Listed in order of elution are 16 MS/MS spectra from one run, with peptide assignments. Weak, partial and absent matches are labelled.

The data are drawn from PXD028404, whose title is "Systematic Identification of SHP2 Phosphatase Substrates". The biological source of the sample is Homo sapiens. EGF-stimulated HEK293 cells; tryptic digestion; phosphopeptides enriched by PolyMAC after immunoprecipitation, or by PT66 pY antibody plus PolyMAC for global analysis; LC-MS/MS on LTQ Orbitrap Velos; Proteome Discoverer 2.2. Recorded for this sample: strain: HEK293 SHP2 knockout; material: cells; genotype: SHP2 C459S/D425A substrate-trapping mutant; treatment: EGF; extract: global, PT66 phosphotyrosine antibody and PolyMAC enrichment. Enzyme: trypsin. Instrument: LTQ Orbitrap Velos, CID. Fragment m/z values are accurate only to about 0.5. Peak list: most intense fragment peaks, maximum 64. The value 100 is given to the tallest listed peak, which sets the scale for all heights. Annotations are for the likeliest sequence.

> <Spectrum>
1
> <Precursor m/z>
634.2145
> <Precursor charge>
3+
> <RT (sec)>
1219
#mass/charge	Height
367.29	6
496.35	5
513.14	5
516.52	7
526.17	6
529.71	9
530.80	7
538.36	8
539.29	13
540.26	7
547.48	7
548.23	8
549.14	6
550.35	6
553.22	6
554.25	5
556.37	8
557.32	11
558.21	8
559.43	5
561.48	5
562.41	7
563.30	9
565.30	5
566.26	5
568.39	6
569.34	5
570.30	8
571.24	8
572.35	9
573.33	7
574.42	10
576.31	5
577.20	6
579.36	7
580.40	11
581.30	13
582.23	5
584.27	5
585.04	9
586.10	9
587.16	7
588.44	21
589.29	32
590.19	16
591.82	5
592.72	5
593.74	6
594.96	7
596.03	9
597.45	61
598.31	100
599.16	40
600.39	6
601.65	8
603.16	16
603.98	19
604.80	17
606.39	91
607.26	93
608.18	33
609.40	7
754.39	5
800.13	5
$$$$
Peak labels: y(3) (367.29) | y(4) (496.35) | y(6) (754.39) | b(9)^2 (574.42) | p-98^3 (601.65)
Ranked matches:
1) KM(ox)S(ph)DDEDDDEEEYGK (high)
Chemical formula: C71H106N17O40PS
Monoisotopic mass: 1899.6241 Da
Mass error: -1.3 ppm
From protein: Transcription elongation factor SPT6 (SUPT6H, Q7KZ85)
Order taken from the database: K1-D9, Y13-K15

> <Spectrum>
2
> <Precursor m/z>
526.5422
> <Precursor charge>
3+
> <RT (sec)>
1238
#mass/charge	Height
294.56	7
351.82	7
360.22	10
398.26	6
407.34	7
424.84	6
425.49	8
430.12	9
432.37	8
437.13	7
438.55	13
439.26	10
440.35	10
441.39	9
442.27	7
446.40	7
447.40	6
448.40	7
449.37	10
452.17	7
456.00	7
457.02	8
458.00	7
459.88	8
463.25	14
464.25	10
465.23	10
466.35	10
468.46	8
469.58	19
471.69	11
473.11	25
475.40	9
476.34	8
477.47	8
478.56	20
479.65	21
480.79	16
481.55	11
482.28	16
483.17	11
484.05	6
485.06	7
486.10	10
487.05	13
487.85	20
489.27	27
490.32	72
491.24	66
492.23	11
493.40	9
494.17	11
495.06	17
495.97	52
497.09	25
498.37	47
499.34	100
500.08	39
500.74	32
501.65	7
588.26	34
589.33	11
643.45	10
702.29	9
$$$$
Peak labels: y(4) (588.26) | y(5) (702.29) | b(8)^2 (495.97) | y(4) 13C (589.33)
Ranked matches:
1) M(ox)QNHGYENPTY(ph)K (moderate)
2) M(ox)QNHGYENPT(ph)YK (very low)

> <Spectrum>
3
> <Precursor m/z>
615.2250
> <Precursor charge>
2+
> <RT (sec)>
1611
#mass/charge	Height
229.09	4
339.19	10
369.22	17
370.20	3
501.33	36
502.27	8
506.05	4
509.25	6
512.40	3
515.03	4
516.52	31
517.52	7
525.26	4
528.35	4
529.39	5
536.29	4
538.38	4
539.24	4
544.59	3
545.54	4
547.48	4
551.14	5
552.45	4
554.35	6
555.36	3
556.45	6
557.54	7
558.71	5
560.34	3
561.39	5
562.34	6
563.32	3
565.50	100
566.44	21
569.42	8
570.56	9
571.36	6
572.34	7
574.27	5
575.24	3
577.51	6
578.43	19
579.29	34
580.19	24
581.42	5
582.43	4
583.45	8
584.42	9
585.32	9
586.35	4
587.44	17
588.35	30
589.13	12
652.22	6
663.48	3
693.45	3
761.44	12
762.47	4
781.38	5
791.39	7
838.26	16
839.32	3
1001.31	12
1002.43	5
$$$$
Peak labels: y(4) (652.22) | y(5) (781.38) | y(6) (838.26) | y(7) (1001.31) | y(7)^2 (501.33) | b(2) (229.09) | b(5) (578.43) | b(5)-18 (560.34) | y(6) 13C (839.32) | y(7) 13C (1002.43)
Ranked matches:
1) IDYGEY(ph)M(ox)DK (high)
Chemical formula: C50H73N10O22PS
Monoisotopic mass: 1228.4359 Da
Mass error: -0.4 ppm
From protein: Single-stranded DNA-binding protein, mitochondrial (SSBP1, Q04837)
Order taken from the database: I1-D2, Y6-K9

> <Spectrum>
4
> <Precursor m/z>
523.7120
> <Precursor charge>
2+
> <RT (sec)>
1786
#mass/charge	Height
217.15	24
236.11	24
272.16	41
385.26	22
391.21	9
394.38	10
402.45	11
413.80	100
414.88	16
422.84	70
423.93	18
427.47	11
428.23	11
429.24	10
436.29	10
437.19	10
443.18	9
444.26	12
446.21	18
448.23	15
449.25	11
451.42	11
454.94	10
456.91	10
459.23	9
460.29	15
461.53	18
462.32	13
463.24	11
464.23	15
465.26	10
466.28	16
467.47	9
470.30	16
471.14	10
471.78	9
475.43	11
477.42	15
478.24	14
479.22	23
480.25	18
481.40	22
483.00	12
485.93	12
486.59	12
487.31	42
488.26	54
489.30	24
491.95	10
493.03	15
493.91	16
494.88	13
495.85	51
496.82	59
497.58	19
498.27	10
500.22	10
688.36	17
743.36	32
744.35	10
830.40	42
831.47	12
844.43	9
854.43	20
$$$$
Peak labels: y(2) (272.16) | y(3) (385.26) | y(4) (500.22) | y(5) (743.36) | y(6) (844.43) | y(6)^2 (422.84) | y(5) 13C (744.35)
Ranked matches:
1) DSTY(ph)DLPR (high)
2) DST(ph)YDLPR (very low)
Chemical formula: C41H64N11O19P
Monoisotopic mass: 1045.4118 Da
Mass error: -2.2 ppm
From protein: GRB2-associated-binding protein 2 (GAB2, Q9UQC2)
Order taken from the database: D1-S2, P7-R8

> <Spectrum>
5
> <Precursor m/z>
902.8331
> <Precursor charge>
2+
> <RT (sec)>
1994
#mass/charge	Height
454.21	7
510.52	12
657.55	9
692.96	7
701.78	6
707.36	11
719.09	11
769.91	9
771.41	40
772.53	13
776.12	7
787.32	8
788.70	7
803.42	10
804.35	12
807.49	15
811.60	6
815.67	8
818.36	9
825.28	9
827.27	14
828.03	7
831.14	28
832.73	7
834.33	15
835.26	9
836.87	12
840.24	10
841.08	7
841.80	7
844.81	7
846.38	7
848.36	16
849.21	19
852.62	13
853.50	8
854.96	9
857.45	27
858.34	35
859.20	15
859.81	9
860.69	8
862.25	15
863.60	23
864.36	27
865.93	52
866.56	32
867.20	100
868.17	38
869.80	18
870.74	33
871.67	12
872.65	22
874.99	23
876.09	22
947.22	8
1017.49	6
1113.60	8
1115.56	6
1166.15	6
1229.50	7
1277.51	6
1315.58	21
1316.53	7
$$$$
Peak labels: y(4) (510.52) | y(5) (657.55) | y(6) (771.41) | y(7) (870.74) | y(8) (1113.60) | y(10) (1315.58) | y(11)^2 (701.78) | y(11)-18^2 (692.96) | b(11)-18 (1277.51) | y(6) 13C (772.53) | y(7) 13C (871.67) | y(10) 13C (1316.53)
Ranked matches:
1) EADSSSDY(ph)VNM(ox)DFTK (low)
2) EADSSS(ph)DYVNM(ox)DFTK (very low)
From protein: Insulin receptor substrate 4 (IRS4, O14654)

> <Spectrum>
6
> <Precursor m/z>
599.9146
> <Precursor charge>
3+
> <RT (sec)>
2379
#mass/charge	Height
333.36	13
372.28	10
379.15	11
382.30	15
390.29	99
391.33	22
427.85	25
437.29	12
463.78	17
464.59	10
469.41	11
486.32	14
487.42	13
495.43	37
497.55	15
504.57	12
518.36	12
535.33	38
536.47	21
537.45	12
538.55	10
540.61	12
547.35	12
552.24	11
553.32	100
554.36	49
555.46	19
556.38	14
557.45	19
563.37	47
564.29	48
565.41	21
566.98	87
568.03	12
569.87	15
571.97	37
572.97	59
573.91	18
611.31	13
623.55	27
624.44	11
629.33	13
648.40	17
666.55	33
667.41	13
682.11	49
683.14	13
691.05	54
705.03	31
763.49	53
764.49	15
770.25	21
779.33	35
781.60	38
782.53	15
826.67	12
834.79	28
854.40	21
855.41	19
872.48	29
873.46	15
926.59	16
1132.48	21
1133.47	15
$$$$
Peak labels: y(3) (333.36) | y(7) (872.48) | y(8)^2 (518.36) | y(9) (1132.48) | y(9)^2 (566.98) | y(10)^2 (623.55) | b(3) (372.28) | b(4) (553.32) | b(5) (666.55) | b(7) (926.59) | b(7)^2 (463.78) | y(8)-98^2 (469.41) | b(4)-18 (535.33) | b(5)-18 (648.40) | b(6) or b(13)-98^2 (763.49) | b(4) 13C (554.36) | b(5) 13C (667.41) | y(7) 13C (873.46) | y(9) 13C (1133.47)
Ranked matches:
1) EIET(ph)IPYERSS(ph)ASR (very low)
2) EIET(ph)IPYERS(ph)SASR (very low)
3) EIET(ph)IPYERSSAS(ph)R (very low)
4) EIET(ph)IPY(ph)ERSSASR (very low)
From protein: Collagen alpha-6(VI) chain (COL6A6, A6NMZ7)

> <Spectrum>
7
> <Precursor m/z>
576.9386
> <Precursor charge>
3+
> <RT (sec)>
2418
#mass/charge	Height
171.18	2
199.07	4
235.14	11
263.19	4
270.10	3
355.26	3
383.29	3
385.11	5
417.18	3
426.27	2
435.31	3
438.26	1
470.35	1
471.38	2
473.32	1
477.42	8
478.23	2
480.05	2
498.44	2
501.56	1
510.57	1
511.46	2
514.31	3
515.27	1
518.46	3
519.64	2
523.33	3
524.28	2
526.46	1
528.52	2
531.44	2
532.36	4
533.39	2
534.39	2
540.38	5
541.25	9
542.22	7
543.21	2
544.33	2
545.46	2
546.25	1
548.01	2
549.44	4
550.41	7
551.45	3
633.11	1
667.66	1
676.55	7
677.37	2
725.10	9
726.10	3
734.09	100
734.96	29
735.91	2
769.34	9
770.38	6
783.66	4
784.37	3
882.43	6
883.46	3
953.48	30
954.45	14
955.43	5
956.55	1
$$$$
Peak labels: y(3) (385.11) | y(7)^2 (471.38) | y(11)^2 (676.55) | y(12)^2 (734.09) | y(13)^2 (783.66) | b(2) (263.19) | y(12)-18^2 (725.10) | a(2) (235.14) | b(13)-18^2 or b(13)-17^2 (769.34)
Ranked matches:
1) YVDSEGHLY(ph)TVPIR (high)
2) YVDSEGHLYT(ph)VPIR (very low)
Chemical formula: C75H114N19O26P
Monoisotopic mass: 1727.7920 Da
Mass error: +1.1 ppm
From protein: Caveolin-1 (CAV1, Q03135)
Order taken from the database: S4-H7, L8-V11, P12-R14

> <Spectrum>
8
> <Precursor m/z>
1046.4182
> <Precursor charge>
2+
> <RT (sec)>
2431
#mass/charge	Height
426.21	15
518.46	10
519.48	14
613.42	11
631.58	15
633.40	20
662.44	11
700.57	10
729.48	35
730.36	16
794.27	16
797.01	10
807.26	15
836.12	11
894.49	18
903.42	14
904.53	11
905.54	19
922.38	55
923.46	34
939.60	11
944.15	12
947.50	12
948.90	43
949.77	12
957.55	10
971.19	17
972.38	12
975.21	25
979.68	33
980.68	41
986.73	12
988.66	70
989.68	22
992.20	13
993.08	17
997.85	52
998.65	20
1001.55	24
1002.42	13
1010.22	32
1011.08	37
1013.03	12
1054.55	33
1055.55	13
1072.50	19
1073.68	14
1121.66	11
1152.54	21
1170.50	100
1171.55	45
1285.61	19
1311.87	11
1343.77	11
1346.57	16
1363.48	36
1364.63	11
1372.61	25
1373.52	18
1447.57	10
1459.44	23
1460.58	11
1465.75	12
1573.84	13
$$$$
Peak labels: y(7) (729.48) | y(10) (1170.50) | y(11) (1285.61) | y(12) (1372.61) | y(13) (1459.44) | y(14) (1573.84) | b(4) (519.48) | b(5) (633.40) | b(7) (807.26) | b(8) (922.38) | b(11) (1363.48) | y(7)-98 (631.58) | y(10)-98 (1072.50) | y(10)-18 (1152.54) | b(8)-17 (905.54) | b(9)-18 (1001.55) | b(11)-17 (1346.57) | b(12)-17 (1447.57) | a(8) (894.49) | p-98^2 (997.85) | y(7) 13C (730.36) | b(8) 13C (923.46) | y(10)-98 13C (1073.68) | y(10) 13C (1171.55) | b(11) 13C (1364.63) | y(12) 13C (1373.52) | y(13) 13C (1460.58)
Ranked matches:
1) FLEENSSDPTY(ph)TSS(ph)LGGK (low)
2) FLEENSSDPTY(ph)TS(ph)SLGGK (very low)
From protein: Ephrin type-B receptor 4 (EPHB4, P54760)

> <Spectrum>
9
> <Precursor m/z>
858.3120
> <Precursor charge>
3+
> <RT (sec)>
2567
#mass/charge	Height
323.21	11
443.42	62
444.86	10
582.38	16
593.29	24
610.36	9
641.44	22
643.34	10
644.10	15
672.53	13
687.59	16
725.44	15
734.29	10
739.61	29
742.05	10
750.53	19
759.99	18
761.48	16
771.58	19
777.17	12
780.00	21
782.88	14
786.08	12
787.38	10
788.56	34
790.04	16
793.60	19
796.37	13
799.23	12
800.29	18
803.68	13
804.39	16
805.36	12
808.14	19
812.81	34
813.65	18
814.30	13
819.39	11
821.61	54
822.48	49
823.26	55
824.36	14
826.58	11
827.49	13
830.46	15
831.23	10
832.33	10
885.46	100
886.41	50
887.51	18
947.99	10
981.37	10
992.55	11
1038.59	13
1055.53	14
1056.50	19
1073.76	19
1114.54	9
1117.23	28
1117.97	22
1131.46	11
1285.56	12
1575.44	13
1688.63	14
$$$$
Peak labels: y(5) (641.44) | y(7) (885.46) | y(7)^2 (443.42) | y(9) (1055.53) | y(17)^2 (1073.76) | y(18)^2 (1117.23) | b(10) (1131.46) | b(13)^2 (759.99) | b(14) (1575.44) | b(15) (1688.63) | y(9)-17 (1038.59) | b(4)-18 (323.21) | b(10)-17 (1114.54) | a(6) (643.34) | y(6) or b(14)^2 (788.56) | y(7) 13C (886.41)
Ranked matches:
1) (pyro)-QASASY(ph)DSEEEEEGLPM(ox)SYDEK (moderate)
2) (pyro)-QASAS(ph)YDSEEEEEGLPM(ox)SYDEK (very low)
From protein: Bromodomain-containing protein 3 (BRD3, Q15059)

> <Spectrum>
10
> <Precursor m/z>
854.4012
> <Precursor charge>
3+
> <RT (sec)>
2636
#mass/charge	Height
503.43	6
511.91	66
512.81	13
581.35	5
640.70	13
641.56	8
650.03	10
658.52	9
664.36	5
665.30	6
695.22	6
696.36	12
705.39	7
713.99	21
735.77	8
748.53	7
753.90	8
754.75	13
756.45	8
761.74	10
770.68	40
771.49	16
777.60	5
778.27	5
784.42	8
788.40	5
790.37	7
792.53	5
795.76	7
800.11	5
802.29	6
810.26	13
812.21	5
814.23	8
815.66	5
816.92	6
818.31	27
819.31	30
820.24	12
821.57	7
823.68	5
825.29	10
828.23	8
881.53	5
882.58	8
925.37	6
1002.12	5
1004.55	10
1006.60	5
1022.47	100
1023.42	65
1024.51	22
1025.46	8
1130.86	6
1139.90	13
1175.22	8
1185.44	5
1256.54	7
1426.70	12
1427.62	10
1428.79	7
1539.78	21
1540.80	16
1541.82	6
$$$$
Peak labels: y(5) (581.35) | y(6) (695.22) | y(8) (925.37) | y(9) (1022.47) | y(9)^2 (511.91) | y(12)^2 (753.90) | y(20)^2 (1139.90) | y(21)^2 (1175.22) | b(9) (881.53) | b(12)^2 (650.03) | b(13) (1426.70) | b(13)^2 (713.99) | b(14) (1539.78) | b(14)^2 (770.68) | b(15)^2 (819.31) | y(9)-18 (1004.55) | y(13)-18^2 (788.40) | y(9) 13C (1023.42) | b(13) 13C (1427.62) | b(14) 13C (1540.80)
Ranked matches:
1) VLAPASTLQSSY(ph)QIPTENSM(ox)TAR (moderate)
2) VLAPASTLQS(ph)SYQIPTENSM(ox)TAR (very low)
3) VLAPASTLQSS(ph)YQIPTENSM(ox)TAR (very low)
From protein: Desmoglein-2 (DSG2, Q14126)

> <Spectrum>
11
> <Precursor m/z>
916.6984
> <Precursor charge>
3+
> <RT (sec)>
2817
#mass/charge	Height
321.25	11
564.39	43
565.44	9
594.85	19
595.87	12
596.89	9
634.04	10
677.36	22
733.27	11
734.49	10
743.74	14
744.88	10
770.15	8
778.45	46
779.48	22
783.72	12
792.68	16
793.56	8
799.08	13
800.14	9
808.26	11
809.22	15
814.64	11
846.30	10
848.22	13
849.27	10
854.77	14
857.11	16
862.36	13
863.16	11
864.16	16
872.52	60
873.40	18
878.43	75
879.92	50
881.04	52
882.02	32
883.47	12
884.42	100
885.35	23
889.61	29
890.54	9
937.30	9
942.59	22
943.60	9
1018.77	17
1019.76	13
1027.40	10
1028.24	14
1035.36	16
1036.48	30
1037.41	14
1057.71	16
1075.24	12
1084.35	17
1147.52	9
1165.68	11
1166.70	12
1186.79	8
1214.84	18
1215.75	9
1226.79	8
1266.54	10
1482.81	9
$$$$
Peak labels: y(3) (321.25) | y(4) (564.39) | y(5) (677.36) | y(6) (778.45) | y(8) (1036.48) | y(10) (1266.54) | y(10)^2 (634.04) | y(13)^2 (846.30) | b(7) (814.64) | b(8) (942.59) | b(9) (1057.71) | b(12) (1482.81) | b(13)^2 (792.68) | b(14)^2 (857.11) | b(19)^2 (1214.84) | y(9)-18 (1147.52) | b(15)-98^2 (872.52) | p-98^3 (884.42) | y(4) 13C (565.44) | y(6) 13C (779.48) | b(8) 13C (943.60) | y(8) 13C (1037.41)
Ranked matches:
1) SLLSHEFQDET(ph)DTEEETLY(ph)SSK (high)
Chemical formula: C110H168N26O52P2
Monoisotopic mass: 2747.0776 Da
Mass error: -1.5 ppm
From protein: Carboxypeptidase D (CPD, O75976)
Order taken from the database: S1-F7, E10-D12, S20-K22

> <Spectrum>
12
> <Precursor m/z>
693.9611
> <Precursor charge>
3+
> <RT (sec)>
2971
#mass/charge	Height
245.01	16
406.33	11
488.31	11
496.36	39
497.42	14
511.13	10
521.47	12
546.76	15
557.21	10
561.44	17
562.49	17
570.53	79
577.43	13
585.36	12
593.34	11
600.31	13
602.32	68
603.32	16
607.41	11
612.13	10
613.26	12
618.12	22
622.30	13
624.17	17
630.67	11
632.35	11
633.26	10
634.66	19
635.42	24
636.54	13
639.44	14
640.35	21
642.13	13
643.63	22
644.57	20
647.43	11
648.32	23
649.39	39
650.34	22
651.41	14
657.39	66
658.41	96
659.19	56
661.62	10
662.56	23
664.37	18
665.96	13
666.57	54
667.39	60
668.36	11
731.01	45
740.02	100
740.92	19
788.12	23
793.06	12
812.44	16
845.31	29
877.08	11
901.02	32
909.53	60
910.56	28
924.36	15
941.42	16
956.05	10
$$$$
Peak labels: y(4) (496.36) | y(6) (666.57) | y(7) (909.53) | y(9)^2 (570.53) | y(12)^2 (740.02) | b(4) (488.31) | b(5) (602.32) | b(7) (812.44) | b(8) (941.42) | b(13)^2 (793.06) | y(4) 13C (497.42) | b(5) 13C (603.32) | y(7) 13C (910.56)
Ranked matches:
1) DEENNPLETEY(ph)GLSVYK (high)
2) DEENNPLET(ph)EYGLSVYK (very low)
Chemical formula: C87H131N20O37P
Monoisotopic mass: 2078.8722 Da
Mass error: -5.1 ppm
From protein: DNA replication licensing factor MCM3 (MCM3, P25205)
Order taken from the database: D1-N4, P6-L7, T9-E10, G12-L13, S14-K17

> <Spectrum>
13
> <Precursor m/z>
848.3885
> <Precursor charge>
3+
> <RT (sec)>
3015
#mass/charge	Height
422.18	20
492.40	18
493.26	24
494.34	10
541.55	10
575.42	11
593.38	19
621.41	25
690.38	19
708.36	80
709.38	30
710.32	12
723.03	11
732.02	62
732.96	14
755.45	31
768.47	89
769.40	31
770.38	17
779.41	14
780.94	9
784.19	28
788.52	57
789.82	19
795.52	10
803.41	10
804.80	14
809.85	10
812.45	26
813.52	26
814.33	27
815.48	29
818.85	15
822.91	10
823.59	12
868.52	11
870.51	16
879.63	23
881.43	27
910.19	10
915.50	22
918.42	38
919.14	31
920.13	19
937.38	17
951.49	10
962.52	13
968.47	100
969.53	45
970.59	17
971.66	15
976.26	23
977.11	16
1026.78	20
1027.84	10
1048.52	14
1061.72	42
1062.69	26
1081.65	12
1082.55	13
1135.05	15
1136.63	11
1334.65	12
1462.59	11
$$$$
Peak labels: y(3) (422.18) | y(4) (493.26) | y(5) (621.41) | y(6) (768.47) | y(7) (881.43) | y(8) (968.47) | y(9) (1081.65) | y(15)^2 (918.42) | y(16)^2 (976.26) | y(17)^2 (1026.78) | y(19)^2 (1136.63) | b(5) (492.40) | b(6) (593.38) | b(7) (708.36) | b(9) (1048.52) | b(12) (1334.65) | b(13) (1462.59) | b(13)^2 (732.02) | b(14)^2 (788.52) | b(19)^2 (1061.72) | b(20)^2 (1135.05) | y(8)-17 (951.49) | b(7)-18 (690.38) | b(13)-18^2 (723.03) | b(14)-18^2 (779.41) | b(15)-18^2 (822.91) | b(16)-18^2 (879.63) | y(4) 13C (494.34) | b(7) 13C (709.38) | y(6) 13C (769.40) | y(8) 13C (969.53)
Ranked matches:
1) AVTGYTDPY(ph)TGQQISLFQAM(ox)QK (very high)
Chemical formula: C109H168N27O39PS
Monoisotopic mass: 2542.1451 Da
Mass error: -0.6 ppm
From protein: Epiplakin (EPPK1, P58107)
Order taken from the database: A1-T3, G4-Y5, P8-Y9, T10-Q12, Q21-K22

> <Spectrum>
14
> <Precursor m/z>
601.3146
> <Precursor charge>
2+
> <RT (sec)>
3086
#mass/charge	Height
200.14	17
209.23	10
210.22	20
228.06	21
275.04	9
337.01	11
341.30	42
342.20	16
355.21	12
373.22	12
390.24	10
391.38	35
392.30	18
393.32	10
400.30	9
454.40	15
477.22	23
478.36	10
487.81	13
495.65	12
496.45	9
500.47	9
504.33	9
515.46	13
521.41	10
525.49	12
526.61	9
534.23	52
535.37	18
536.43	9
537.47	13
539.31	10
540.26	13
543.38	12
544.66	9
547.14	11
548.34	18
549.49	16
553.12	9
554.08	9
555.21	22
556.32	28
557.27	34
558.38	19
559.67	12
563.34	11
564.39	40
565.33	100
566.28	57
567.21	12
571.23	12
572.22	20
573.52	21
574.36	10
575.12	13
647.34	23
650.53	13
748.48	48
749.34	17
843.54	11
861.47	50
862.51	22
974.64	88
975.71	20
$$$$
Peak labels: y(2) (390.24) | y(3) (477.22) | y(4) (534.23) | y(5) (647.34) | y(6) (748.48) | y(7) (861.47) | y(8) (974.64) | y(8)^2 (487.81) | b(2) (228.06) | b(3) (341.30) | b(4) (454.40) | y(2)-17 (373.22) | b(2)-18 (210.22) | b(5)-18 (537.47) | b(6)-18 (650.53) | a(2) (200.14) | y(3) 13C (478.36) | y(4) 13C (535.37) | y(6) 13C (749.34) | y(7) 13C (862.51) | y(8) 13C (975.71)
Ranked matches:
1) NILLTIGSY(ph)K (high)
Chemical formula: C52H89N12O18P
Monoisotopic mass: 1200.6155 Da
Mass error: -0.7 ppm
From protein: Multifunctional protein CAD (CAD, P27708)
Order taken from the database: N1-I2, Y9-K10

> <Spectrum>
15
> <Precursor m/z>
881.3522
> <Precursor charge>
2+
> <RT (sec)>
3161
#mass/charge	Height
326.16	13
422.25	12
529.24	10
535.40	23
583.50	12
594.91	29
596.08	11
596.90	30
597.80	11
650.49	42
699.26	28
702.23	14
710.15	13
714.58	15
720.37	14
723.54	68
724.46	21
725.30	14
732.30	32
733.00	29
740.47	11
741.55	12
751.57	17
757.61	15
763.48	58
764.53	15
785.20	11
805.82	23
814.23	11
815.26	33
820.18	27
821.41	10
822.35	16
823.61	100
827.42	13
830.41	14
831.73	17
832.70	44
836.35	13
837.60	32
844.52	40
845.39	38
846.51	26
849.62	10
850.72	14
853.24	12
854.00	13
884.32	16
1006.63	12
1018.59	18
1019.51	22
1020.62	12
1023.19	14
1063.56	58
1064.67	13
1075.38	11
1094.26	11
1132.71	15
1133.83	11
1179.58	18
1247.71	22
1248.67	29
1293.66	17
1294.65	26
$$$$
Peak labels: y(3) (422.25) | y(4) (535.40) | y(5) (650.49) | y(6) (763.48) | y(7) (1006.63) | y(8) (1063.56) | y(10) (1293.66) | b(6) (699.26) | y(12)-98^2 (732.30) | p-98^2 (832.70) | y(6) 13C (764.53) | y(8) 13C (1064.67)
Ranked matches:
1) LSS(ph)TDDGY(ph)IDLQFK (low)
2) LS(ph)STDDGY(ph)IDLQFK (very low)
3) LSST(ph)DDGY(ph)IDLQFK (very low)
From protein: Transmembrane protein 230 (TMEM230, Q96A57)

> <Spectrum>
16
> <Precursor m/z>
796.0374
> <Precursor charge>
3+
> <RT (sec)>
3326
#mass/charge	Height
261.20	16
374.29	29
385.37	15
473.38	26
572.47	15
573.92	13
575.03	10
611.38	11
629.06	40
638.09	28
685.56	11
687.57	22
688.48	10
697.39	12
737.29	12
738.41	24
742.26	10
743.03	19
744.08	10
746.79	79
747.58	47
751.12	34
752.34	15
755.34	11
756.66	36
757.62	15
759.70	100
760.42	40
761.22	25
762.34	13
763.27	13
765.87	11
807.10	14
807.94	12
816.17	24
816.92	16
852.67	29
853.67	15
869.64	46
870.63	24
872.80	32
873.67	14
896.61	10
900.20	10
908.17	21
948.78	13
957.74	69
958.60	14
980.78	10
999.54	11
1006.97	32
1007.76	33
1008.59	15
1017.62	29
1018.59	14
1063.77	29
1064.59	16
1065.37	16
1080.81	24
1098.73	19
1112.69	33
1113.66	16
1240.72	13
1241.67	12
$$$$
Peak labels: y(2) (261.20) | y(3) (374.29) | y(4) (473.38) | y(5) (572.47) | y(6) (687.57) | y(8) (1017.62) | y(9)^2 (573.92) | y(10)^2 (638.09) | y(11)^2 (759.70) | y(12)^2 (816.17) | y(13)^2 (872.80) | y(17)^2 (1080.81) | b(7) (756.66) | b(8) (869.64) | b(9) (1112.69) | b(10) (1240.72) | b(11)^2 (685.56) | b(14)^2 (908.17) | b(15)^2 (957.74) | b(16)^2 (1006.97) | b(17)^2 (1063.77) | y(8)-18 (999.54) | y(10)-18^2 (629.06) | b(12)^2 or y(12)-18^2 (807.10) | y(6) 13C (688.48) | b(7) 13C (757.62) | b(8) 13C (870.63) | y(8) 13C (1018.59) | b(9) 13C (1113.66) | b(10) 13C (1241.67)
Ranked matches:
1) LINSSQLLY(ph)QEY(ph)SDVVLNK (high)
Chemical formula: C100H162N24O39P2
Monoisotopic mass: 2385.0906 Da
Mass error: -0.1 ppm
From protein: Rho guanine nucleotide exchange factor 5 (ARHGEF5, Q12774)
Order taken from the database: N3-Q6, Y12-S13, N18-K19